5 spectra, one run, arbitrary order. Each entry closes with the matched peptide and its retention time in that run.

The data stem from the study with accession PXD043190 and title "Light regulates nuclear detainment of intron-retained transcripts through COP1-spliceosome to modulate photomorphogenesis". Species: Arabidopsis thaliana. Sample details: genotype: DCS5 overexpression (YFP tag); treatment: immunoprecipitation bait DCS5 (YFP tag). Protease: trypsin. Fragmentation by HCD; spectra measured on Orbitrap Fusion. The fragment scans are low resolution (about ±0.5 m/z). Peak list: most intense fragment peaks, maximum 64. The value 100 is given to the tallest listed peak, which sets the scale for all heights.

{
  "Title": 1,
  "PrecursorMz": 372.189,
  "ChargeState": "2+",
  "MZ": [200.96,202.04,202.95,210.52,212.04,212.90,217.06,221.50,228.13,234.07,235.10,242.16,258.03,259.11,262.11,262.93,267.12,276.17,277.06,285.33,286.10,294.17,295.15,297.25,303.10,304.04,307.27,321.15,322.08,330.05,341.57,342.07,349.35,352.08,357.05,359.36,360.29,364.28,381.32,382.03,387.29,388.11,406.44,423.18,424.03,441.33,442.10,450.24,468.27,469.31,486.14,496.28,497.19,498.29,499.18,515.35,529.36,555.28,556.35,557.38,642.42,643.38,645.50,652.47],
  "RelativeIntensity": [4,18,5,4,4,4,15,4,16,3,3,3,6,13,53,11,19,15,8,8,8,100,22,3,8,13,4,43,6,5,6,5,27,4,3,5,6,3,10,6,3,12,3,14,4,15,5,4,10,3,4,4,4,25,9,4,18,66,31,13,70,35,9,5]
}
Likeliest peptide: TSGGFFK
How sure: 98%
Annotation: [(294.17, "y2"), (441.33, "y3"), (498.29, "y4"), (555.28, "y5"), (642.42, "y6"), (303.10, "b4"), (450.24, "b5"), (276.17, "y2-H2O"), (423.18, "y3-H2O"), (228.13, "b3-H2O"), (424.03, "y3-H2O+i"), (499.18, "y4+i"), (556.35, "y5+i"), (643.38, "y6+i")]
Elution time: 34.3 minutes

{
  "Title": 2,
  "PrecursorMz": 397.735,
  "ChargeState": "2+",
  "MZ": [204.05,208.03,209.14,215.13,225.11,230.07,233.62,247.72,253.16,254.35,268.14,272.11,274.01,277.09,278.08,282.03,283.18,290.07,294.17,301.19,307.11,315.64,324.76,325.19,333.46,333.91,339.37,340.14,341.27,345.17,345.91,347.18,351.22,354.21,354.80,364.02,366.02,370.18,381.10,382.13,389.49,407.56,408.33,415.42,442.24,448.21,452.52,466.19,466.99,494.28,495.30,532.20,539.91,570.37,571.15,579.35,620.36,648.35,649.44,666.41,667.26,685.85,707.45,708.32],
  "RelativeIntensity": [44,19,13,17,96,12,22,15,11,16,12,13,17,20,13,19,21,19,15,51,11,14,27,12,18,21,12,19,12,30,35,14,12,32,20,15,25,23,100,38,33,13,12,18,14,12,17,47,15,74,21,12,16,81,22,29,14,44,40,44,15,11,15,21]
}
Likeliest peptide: SHRLPGK
How sure: 98%
Annotation: [(204.05, "y2"), (301.19, "y3"), (570.37, "y5"), (707.45, "y6"), (354.21, "y6(2+)"), (225.11, "b2"), (381.10, "b3"), (494.28, "b4"), (648.35, "b6"), (283.18, "y3-H2O"), (495.30, "b4+i")]
Elution time: 15.2 minutes

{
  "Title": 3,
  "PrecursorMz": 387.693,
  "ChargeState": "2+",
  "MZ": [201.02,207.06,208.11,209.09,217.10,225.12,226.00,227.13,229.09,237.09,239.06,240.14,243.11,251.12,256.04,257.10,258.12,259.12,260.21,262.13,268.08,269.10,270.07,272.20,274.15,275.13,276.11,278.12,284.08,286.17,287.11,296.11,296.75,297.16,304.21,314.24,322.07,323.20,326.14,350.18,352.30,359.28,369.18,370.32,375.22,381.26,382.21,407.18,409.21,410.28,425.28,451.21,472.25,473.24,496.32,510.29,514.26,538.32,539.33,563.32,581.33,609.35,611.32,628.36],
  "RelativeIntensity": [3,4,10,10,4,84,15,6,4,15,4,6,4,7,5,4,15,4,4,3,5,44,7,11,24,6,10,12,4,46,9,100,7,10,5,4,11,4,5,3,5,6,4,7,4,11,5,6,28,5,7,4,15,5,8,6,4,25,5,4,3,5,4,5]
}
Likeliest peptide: SHAIEAF
How sure: 90%
Annotation: [(237.09, "y2"), (225.12, "b2"), (296.11, "b3"), (409.21, "b4"), (538.32, "b5"), (609.35, "b6"), (207.06, "b2-H2O"), (208.11, "b2-NH3"), (278.12, "b3-H2O"), (381.26, "a4"), (410.28, "b4+i"), (539.33, "b5+i")]
Elution time: 36.8 minutes

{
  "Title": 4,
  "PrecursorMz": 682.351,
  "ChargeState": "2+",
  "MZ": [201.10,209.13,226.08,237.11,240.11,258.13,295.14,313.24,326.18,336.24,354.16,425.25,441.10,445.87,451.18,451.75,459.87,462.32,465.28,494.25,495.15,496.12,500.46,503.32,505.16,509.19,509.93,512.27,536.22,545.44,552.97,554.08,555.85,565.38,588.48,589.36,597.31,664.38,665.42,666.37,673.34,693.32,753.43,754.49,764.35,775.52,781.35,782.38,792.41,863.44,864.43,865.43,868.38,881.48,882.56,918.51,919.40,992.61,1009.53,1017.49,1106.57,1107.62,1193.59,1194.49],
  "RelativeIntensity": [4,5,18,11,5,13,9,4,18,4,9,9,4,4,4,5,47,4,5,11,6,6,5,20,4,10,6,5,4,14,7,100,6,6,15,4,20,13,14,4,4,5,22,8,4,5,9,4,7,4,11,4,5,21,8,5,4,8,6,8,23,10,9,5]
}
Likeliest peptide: VASPQQAQEVHVA
How sure: 99%
Annotation: [(326.18, "y3"), (425.25, "y4"), (753.43, "y7"), (881.48, "y8"), (1009.53, "y9"), (1106.57, "y10"), (554.08, "y10(2+)"), (1193.59, "y11"), (597.31, "y11(2+)"), (258.13, "b3"), (536.22, "y5-H2O"), (863.44, "y8-H2O"), (864.43, "y8-NH3"), (240.11, "b3-H2O"), (465.28, "b5-H2O"), (792.41, "b8-H2O"), (588.48, "b11(2+) or y11-H2O(2+)"), (664.38, "b7-H2O or y6-H2O"), (665.42, "b7-NH3 or y6-NH3"), (673.34, "p-H2O(2+)"), (754.49, "y7+i"), (865.43, "y8-NH3+i"), (882.56, "y8+i"), (1107.62, "y10+i"), (1194.49, "y11+i")]
Elution time: 33.9 minutes

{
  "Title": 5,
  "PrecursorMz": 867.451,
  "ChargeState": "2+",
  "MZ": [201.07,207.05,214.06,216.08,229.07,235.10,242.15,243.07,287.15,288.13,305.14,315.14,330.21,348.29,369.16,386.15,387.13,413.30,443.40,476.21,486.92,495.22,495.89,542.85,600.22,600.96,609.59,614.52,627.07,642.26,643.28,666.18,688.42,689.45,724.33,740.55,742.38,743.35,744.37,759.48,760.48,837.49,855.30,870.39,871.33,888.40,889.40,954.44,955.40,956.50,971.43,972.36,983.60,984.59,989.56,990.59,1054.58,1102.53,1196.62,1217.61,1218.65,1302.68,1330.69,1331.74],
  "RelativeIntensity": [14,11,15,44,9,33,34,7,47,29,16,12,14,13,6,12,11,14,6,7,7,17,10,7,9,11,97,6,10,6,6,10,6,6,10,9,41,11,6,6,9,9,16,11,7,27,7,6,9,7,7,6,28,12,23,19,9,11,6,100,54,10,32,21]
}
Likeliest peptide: YALKPDAETLDIVNTA
How sure: 99%
Annotation: [(305.14, "y3"), (235.10, "b2"), (348.29, "b3"), (476.21, "b4"), (688.42, "b6"), (759.48, "b7"), (888.40, "b8"), (989.56, "b9"), (495.22, "b9(2+)"), (1102.53, "b10"), (1217.61, "b11"), (609.59, "b11(2+)"), (1330.69, "b12"), (287.15, "y3-H2O"), (386.15, "y4-H2O"), (330.21, "b3-H2O"), (742.38, "b7-NH3"), (870.39, "b8-H2O"), (971.43, "b9-H2O"), (207.05, "a2"), (1302.68, "a12"), (743.35, "b7-NH3+i"), (889.40, "b8+i"), (1218.65, "b11+i"), (1331.74, "b12+i")]
Elution time: 61.6 minutes